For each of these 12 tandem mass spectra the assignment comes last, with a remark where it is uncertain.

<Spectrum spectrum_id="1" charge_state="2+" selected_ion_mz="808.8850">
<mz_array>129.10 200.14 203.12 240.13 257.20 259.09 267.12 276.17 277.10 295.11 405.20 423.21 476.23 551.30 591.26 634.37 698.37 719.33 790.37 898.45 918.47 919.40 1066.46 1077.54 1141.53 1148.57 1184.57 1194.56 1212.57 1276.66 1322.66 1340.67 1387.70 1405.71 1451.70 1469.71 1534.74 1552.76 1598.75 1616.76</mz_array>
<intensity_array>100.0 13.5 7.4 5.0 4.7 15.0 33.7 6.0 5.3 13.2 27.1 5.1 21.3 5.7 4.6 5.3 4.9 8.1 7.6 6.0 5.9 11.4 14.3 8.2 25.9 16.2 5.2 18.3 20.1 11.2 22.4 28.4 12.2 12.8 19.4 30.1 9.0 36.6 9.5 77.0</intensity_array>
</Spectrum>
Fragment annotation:
* 277.10 = y2
* 405.20 = y3
* 476.23 = y4
* 591.26 = y5
* 919.40 = y8
* 1066.46 = y9
* 1194.56 = y10
* 1322.66 = y11
* 295.11 = b2
* 423.21 = b3
* 551.30 = b4
* 698.37 = b5
* 898.45 = b7
* 1141.53 = b9
* 1212.57 = b10
* 1340.67 = b11
* 1469.71 = b12
* 259.09 = y2-H2O
* 634.37 = b5-CH4SO
* 1077.54 = b9-CH4SO
* 1148.57 = b10-CH4SO
* 1276.66 = b11-CH4SO
* 1405.71 = b12-CH4SO
* 1451.70 = b12-H2O
* 267.12 = a2
* 1184.57 = a10
* 1616.76 = precursor
* 200.14 = int(AK)
* 257.20 = int(KK)
* 276.17 = int(FK)
Sequence: M(+15.99)FKKFAEQDAKEE - secure
Matched intensity: 71%
Measured neutral mass: 1615.755 Da
Order taken from the database: M1-F2, A6-E7

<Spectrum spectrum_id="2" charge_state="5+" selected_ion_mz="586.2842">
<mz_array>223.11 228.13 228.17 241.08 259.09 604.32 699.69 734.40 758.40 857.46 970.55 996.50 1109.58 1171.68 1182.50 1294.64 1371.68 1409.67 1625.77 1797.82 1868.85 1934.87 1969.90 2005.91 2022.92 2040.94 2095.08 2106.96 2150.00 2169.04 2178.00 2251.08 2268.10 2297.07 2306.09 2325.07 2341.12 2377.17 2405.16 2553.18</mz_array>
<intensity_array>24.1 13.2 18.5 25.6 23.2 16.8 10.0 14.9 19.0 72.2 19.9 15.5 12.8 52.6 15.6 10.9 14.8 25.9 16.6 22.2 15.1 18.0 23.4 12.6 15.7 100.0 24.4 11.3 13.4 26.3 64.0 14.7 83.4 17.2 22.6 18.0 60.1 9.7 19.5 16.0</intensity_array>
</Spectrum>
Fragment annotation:
* 1371.68 = y11
* 228.17 = b2
* 1294.64 = b13
* 1409.67 = b14
* 2268.10 = b21
* 2405.16 = b22
* 259.09 = y2-H2O
* 2251.08 = b21-NH3
* 2377.17 = a22
* 228.13 = int(LGG)
Sequence: VKATAGDTH(+57.02)LGGEDFDNRLVNHFVEE - outside chance
Measured neutral mass: 2926.385 Da

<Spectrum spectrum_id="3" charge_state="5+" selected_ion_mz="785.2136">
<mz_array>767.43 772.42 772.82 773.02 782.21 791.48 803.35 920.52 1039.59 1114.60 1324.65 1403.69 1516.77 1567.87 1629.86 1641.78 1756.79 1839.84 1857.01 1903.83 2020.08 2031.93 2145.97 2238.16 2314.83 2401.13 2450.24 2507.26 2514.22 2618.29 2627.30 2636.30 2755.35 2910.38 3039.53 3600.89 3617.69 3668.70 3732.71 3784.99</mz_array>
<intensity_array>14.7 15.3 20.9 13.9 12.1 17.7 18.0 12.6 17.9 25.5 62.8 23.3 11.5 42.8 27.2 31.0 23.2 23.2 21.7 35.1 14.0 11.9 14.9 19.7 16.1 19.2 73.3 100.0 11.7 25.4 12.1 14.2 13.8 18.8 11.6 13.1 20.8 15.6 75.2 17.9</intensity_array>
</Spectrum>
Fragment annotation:
* 1324.65 = y10
* 1641.78 = y13
* 1756.79 = y14
* 1903.83 = y15
* 2031.93 = y16
* 2145.97 = y17
* 2401.13 = y20
* 2514.22 = y21
* 2627.30 = y22
* 2755.35 = y23
* 3039.53 = y26
* 3600.89 = y31
* 3784.99 = y33
* 1039.59 = b10
* 1839.84 = y15-CH4SO
Sequence: HALLAYTLGVKQLIVGVNKM(+15.99)DSTEPPYSQK(+28.03)RYEE - outside chance; alternatively HALLAYTLGVKQLIVGVNKM(+15.99)DSTEPPYSQKR(+28.03)YEE - outside chance
Measured neutral mass: 3921.032 Da

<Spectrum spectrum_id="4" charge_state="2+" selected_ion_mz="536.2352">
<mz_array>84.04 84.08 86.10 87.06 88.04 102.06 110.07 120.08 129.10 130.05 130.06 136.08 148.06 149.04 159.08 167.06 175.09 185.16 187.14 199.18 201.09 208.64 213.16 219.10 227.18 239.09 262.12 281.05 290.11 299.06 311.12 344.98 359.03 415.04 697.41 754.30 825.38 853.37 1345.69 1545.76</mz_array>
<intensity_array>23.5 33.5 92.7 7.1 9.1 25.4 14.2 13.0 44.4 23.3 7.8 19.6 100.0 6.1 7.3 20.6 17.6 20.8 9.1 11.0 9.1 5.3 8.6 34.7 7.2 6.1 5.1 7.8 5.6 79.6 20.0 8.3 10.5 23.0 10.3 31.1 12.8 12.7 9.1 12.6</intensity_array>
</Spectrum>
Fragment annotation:
* 148.06 = y1
* 219.10 = y2
* 754.30 = b5
* 853.37 = b6
* 130.05 = y1-H2O
* 201.09 = y2-H2O
* 825.38 = a6
* 84.04 = imm E-H2O
* 84.08 = imm K-NH3
* 88.04 = imm D
* 102.06 = imm E
* 136.08 = imm Y
Sequence: KYEW(+31.99)DVAE - outside chance
Measured neutral mass: 1070.456 Da

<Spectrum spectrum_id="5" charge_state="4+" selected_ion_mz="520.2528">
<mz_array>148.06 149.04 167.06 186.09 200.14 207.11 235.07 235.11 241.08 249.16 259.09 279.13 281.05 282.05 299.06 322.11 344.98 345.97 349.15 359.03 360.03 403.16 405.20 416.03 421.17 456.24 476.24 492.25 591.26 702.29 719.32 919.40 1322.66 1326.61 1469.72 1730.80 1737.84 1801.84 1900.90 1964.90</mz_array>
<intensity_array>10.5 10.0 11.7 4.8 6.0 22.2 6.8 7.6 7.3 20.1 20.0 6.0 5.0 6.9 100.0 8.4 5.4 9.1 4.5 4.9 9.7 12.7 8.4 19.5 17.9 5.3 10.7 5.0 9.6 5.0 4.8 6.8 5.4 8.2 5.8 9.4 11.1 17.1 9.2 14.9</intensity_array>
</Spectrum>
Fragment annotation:
* 148.06 = y1
* 405.20 = y3
* 476.24 = y4
* 591.26 = y5
* 719.32 = y6
* 919.40 = y8
* 1322.66 = y11
* 1469.72 = y12
* 1730.80 = y14
* 1801.84 = y15
* 1964.90 = y16
* 259.09 = y2-H2O
* 702.29 = y6-NH3
* 1737.84 = y15-CH4SO
* 1900.90 = y16-CH4SO
* 249.16 = a2
* 349.15 = int(YAN)
Sequence: IYANM(+15.99)FKKFAEQDAKEE - secure
Matched intensity: 37%
Measured neutral mass: 2076.982 Da
Order taken from the database: N4-M5, K7-F9, A10-E11, K15-E16

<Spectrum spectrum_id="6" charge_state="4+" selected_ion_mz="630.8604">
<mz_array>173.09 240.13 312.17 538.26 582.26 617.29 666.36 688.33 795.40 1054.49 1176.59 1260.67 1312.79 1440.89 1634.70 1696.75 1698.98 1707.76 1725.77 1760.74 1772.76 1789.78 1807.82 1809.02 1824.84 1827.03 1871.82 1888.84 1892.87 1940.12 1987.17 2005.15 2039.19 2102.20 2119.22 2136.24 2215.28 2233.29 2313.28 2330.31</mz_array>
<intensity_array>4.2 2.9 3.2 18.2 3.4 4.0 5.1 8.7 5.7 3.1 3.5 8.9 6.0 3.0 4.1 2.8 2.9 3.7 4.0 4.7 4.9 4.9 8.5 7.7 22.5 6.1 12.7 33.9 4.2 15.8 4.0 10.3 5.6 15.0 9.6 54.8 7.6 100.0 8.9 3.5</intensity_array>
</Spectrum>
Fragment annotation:
* 1312.79 = y11
* 1440.89 = y12
* 1698.98 = y14
* 1827.03 = y15
* 1940.12 = y16
* 2039.19 = y17
* 2136.24 = y18
* 2233.29 = y19
* 173.09 = b2
* 1809.02 = y15-H2O
* 2119.22 = y18-NH3
* 2215.28 = y19-H2O
* 2330.31 = y20-NH3
Sequence: ATNPPVIQEEKPKKKKKAQEDL as its M+1 isotope - probable
Matched intensity: 51%
Measured neutral mass: 2519.412 Da (M+1 peak)
Order taken from the database: A1-T2, P12-L22

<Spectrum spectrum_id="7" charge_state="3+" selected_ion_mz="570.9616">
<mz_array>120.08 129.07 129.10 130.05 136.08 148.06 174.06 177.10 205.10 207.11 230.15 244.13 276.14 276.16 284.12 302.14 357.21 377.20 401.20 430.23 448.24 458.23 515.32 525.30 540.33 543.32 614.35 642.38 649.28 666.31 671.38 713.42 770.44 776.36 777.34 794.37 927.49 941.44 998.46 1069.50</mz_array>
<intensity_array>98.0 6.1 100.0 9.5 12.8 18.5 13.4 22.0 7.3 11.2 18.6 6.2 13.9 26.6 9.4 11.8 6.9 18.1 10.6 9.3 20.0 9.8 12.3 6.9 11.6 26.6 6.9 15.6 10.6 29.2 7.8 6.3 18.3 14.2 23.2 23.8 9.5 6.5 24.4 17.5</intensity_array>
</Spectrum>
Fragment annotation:
* 148.06 = y1
* 276.16 = y2
* 377.20 = y3
* 448.24 = y4
* 666.31 = y5
* 794.37 = y6
* 941.44 = y7
* 998.46 = y8
* 1069.50 = y9
* 357.21 = b3
* 543.32 = b5
* 642.38 = b6
* 713.42 = b7
* 770.44 = b8
* 130.05 = y1-H2O
* 430.23 = y4-H2O
* 649.28 = y5-NH3
* 776.36 = y6-H2O
* 777.34 = y6-NH3
* 525.30 = b5-H2O
* 515.32 = a5
* 129.07 = int(AG)
* 177.10 = int(GF-CO)
* 205.10 = int(GF)
* 230.15 = int(TK)
* 244.13 = int(KD)
* 276.14 = int(FQ)
* 284.12 = int(DSV-H2O)
* 302.14 = int(DSV)
* 401.20 = int(DSVV)
* 120.08 = imm F
Sequence: IKDSVVAGFQW(+31.99)ATKE - probable
Matched intensity: 75%
Measured neutral mass: 1709.863 Da
Order taken from the database: I1-D3, S4-V5

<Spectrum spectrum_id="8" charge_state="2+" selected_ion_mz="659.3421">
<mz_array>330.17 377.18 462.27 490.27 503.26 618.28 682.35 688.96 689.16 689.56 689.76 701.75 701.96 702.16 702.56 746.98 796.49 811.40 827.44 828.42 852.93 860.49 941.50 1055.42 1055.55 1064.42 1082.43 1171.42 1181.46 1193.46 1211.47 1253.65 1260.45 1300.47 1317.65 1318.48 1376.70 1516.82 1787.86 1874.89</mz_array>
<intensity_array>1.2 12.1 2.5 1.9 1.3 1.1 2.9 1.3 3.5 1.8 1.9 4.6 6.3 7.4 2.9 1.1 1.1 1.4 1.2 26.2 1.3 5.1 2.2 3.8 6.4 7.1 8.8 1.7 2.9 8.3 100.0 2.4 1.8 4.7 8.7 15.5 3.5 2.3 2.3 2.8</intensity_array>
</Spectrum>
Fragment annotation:
* 503.26 = y5
* 618.28 = y6
* 828.42 = y8
* 941.50 = y9
* 1055.55 = y10
* 377.18 = b3
* 490.27 = b4
* 811.40 = y8-NH3
* 462.27 = a4
Sequence: YVNLPIN(+0.98)GNGKQ - probable
Matched intensity: 20%
Measured neutral mass: 1316.670 Da
Order taken from the database: Y1-V2, P5-I6, G8-Q12

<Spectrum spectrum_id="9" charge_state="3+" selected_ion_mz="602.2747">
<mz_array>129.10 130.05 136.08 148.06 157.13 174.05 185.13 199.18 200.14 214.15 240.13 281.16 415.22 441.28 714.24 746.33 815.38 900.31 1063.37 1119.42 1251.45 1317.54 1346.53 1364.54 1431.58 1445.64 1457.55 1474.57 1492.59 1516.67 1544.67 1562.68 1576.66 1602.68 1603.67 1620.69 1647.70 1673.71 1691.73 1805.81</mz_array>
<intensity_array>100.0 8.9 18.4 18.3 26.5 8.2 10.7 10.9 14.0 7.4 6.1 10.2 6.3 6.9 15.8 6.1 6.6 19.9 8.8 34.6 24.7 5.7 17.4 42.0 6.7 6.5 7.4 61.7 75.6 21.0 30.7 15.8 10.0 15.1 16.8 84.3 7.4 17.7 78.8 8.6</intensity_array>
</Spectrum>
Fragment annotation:
* 148.06 = y1
* 415.22 = y4
* 900.31 = y8
* 1063.37 = y9
* 1251.45 = y11
* 1364.54 = y12
* 1492.59 = y13
* 1620.69 = y14
* 1691.73 = y15
* 185.13 = b2
* 441.28 = b4
* 1544.67 = b14
* 130.05 = y1-H2O
* 1346.53 = y12-H2O
* 1474.57 = y13-H2O
* 1602.68 = y14-H2O
* 1603.67 = y14-NH3
* 1673.71 = y15-H2O
* 157.13 = a2
* 1516.67 = a14
* 200.14 = int(AK)
* 136.08 = imm Y
Sequence: LAKQITSYGETC(+57.02)PGLE plus a calcium ion in place of two protons (+37.947 Da), site not determined - probable
Measured neutral mass: 1803.802 Da

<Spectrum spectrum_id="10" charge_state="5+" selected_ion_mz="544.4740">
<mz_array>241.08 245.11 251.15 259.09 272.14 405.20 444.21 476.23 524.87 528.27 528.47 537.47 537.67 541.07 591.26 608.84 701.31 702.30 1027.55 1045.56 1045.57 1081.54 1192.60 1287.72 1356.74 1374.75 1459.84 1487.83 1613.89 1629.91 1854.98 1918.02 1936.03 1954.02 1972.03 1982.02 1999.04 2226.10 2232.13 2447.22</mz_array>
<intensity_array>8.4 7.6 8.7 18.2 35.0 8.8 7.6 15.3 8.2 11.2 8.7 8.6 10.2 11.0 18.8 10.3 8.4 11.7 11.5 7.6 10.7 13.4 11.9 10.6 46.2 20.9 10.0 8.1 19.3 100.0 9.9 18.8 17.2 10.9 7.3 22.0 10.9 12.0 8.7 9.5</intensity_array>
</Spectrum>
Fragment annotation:
* 405.20 = y3
* 476.23 = y4
* 591.26 = y5
* 2447.22 = y19
* 272.14 = b2
* 1045.56 = b8
* 1192.60 = b9
* 259.09 = y2-H2O
* 701.31 = y6-H2O
* 702.30 = y6-NH3
* 1027.55 = b8-H2O
* 1936.03 = b15-CH4SO
* 1982.02 = b15-H2O
* 2226.10 = b17-NH3
* 541.07 = precursor-NH3^5
* 444.21 = int(DAKE)
Sequence: RDRRIYANM(+15.99)FKK(+57.02)FAEQDAKEE - outside chance; alternatively RDRRIYANM(+15.99)FK(+57.02)KFAEQDAKEE - outside chance; alternatively RDRRIYANM(+15.99)FKKFAE(+57.02)QDAKEE - outside chance
Measured neutral mass: 2717.334 Da

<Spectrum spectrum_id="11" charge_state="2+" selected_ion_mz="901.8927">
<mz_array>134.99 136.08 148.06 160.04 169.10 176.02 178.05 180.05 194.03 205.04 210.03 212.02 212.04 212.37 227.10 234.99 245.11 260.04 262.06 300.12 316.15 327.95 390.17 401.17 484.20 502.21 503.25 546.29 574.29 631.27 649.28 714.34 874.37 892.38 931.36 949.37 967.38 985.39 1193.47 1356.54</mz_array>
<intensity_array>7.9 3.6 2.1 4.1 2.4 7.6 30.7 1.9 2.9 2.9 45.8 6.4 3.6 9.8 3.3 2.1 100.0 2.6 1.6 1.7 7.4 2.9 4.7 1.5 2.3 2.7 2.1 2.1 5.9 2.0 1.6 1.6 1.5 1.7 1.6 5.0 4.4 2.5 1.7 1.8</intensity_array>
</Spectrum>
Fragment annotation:
* 148.06 = y1
* 245.11 = y2
* 316.15 = y3
* 985.39 = b9
* 227.10 = y2-H2O
* 574.29 = y5-H2O
* 300.12 = b3-H2O
* 401.17 = b4-H2O
* 502.21 = b5-H2O
* 649.28 = b6-H2O
* 967.38 = b9-H2O
* 1193.47 = b11-H2O
* 1356.54 = b12-H2O
* 169.10 = int(AP)
* 390.17 = int(PEY)
* 503.25 = int(PEYL)
* 136.08 = imm Y
Sequence: DTTTTFC(+57.02)GTPEYLAPE - probable
Matched intensity: 50%
Measured neutral mass: 1801.771 Da
Order taken from the database: D1-T9, P10-L13

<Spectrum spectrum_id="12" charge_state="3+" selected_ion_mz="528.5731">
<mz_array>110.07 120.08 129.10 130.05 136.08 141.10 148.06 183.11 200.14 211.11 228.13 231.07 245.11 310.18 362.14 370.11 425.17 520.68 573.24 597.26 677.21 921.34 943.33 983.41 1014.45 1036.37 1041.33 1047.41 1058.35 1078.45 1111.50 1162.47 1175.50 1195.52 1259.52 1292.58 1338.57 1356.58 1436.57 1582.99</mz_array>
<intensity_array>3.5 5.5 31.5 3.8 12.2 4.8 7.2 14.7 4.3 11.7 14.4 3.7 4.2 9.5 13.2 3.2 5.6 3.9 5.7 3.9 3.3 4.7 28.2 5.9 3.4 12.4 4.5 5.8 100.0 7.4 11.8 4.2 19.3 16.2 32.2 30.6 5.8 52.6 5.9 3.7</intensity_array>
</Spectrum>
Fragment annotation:
* 310.18 = y2
* 1162.47 = y8
* 1259.52 = y9
* 1356.58 = y10
* 228.13 = b2
* 1195.52 = y9-CH4SO
* 1292.58 = y10-CH4SO
* 1338.57 = y10-H2O
* 211.11 = b2-NH3
* 200.14 = a2
* 425.17 = int(PPDD)
* 136.08 = imm Y
Sequence: INPPDDM(+15.99)EW(+31.99)KKY - outside chance
Measured neutral mass: 1582.697 Da

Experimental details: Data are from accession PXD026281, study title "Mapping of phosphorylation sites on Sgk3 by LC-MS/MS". Derived from Homo sapiens. The protease used was Glu-C. The instrument was Q Exactive. Fragment m/z values are singly charged equivalents where a charge could be assigned, and as recorded otherwise.